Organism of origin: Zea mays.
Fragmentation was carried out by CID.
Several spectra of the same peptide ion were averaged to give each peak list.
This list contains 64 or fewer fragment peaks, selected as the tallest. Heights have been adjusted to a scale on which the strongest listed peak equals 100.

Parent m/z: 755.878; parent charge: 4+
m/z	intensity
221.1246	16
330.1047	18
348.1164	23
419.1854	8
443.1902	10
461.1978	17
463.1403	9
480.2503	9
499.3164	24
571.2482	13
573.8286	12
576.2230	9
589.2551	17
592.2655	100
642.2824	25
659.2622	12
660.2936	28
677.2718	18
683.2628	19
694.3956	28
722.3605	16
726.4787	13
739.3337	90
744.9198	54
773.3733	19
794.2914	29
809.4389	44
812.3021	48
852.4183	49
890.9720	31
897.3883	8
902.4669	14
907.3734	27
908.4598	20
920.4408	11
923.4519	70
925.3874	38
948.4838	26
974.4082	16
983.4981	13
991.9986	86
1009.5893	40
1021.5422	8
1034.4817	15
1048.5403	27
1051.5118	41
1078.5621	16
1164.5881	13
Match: TFTSMDELISDYETGALHPADVKPALAK
Confidence in the match: 90%
Also possible: none close
Mods: none | Chemical formula: C134H210N32O45S | Bond coverage: 13 of 27
Assigned peaks:
221.1246	16	a2
330.1047	18	?
348.1164	23	?
419.1854	8	b4-H2O
443.1902	10	?
461.1978	17	?
463.1403	9	int(SMDE)
480.2503	9	?
499.3164	24	y5
571.2482	13	?
573.8286	12	y11²⁺
576.2230	9	?
589.2551	17	?
592.2655	100	?
642.2824	25	?
659.2622	12	?
660.2936	28	?
677.2718	18	?
683.2628	19	b6
694.3956	28	y14²⁺
722.3605	16	?
726.4787	13	y7
739.3337	90	?
744.9198	54	y15²⁺
773.3733	19	?
794.2914	29	b7-H2O
809.4389	44	y16²⁺
812.3021	48	b7
852.4183	49	?
890.9720	31	y17²⁺
897.3883	8	a8
902.4669	14	?
907.3734	27	b8-H2O
908.4598	20	?
920.4408	11	?
923.4519	70	?
925.3874	38	b8
948.4838	26	y18²⁺
974.4082	16	?
983.4981	13	?
991.9986	86	y19²⁺
1009.5893	40	y10
1021.5422	8	?
1034.4817	15	?
1048.5403	27	y20²⁺
1051.5118	41	?
1078.5621	16	?
1164.5881	13	?